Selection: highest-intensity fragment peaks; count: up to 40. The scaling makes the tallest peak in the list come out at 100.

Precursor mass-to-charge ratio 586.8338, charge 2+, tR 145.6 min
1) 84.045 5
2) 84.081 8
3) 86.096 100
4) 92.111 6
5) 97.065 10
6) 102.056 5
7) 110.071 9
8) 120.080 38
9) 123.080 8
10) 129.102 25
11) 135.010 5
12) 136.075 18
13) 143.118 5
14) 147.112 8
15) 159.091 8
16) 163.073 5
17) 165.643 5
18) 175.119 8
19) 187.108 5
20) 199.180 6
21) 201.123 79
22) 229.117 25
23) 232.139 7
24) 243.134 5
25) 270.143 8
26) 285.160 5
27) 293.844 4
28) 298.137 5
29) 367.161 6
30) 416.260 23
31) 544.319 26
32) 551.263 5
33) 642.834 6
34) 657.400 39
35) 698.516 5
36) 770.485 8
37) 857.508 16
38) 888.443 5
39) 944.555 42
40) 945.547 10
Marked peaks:
175.119  y1
232.139  y2
416.260  y4
544.319  y5
657.400  y6
770.485  y7
857.508  y8
944.555  y9
229.117  b2
298.137  b3-18
201.123  a2
84.045  immonium Q-17
86.096  immonium L/I
Call: DLSSLLQALGR
Conf.: 99%
Next best: none in contention
Mods: none
Elemental formula: C50H89N15O17
Monoisotopic mass: 1171.6561 Da
Precursor error: -2.6 ppm
Share of listed intensity explained: 62%
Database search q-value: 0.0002
Observed mass: 1171.653 Da
Residues the ladder does not order: D1-L2, A8-L9

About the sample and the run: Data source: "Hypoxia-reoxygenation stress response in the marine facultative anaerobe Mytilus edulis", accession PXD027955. Source species: Mytilus edulis. Sample details: material: digestive gland mitochondria; extract: phosphoprotein enrichment; treatment: hypoxia-reoxygenation (10 min anoxia, 15 min reoxygenation). The peptides result from digestion with trypsin. The measurements were made on Q Exactive.